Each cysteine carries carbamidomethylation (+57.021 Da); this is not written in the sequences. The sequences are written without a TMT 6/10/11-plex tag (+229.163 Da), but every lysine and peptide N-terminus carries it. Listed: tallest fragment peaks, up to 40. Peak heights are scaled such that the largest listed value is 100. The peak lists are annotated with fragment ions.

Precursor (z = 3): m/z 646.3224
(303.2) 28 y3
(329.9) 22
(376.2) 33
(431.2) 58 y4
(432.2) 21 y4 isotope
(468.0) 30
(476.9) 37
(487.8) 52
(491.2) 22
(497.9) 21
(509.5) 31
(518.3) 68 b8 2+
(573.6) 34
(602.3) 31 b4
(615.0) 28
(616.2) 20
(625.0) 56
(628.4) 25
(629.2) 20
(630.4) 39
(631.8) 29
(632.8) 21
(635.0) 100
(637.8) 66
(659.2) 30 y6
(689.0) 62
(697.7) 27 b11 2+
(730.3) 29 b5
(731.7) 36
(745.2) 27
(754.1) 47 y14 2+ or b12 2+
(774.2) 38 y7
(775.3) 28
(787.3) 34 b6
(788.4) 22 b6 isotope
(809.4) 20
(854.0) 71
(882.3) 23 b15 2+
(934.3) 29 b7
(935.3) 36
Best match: LSDGQGFTQDDIQAGR
ID confidence: 0.99
Alternative assignments: nothing close
Precursor mass error: -1.8 ppm | Intensity explained: 34% | Backbone bonds with an ion: 11 of 15 | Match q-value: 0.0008 | Protein match: Chondroitin sulfate proteoglycan 4 (CSPG4, Q6UVK1) | Protein's organism: Homo sapiens | Neutral mass: 1935.945 Da

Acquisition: The sample analysed here came from Homo sapiens. Conditions of this sample: material: cells (streptavidin-enriched proximity-labeled proteins); genotype: doxycycline-inducible AT1R-APEX overexpression; extract: biotin-streptavidin enrichment; method: TMT multiplexed labeling, Orbitrap. Proteins were cut into peptides with trypsin. The fragmentation method was CID. MS2 resolution: low (0.5 m/z tolerance).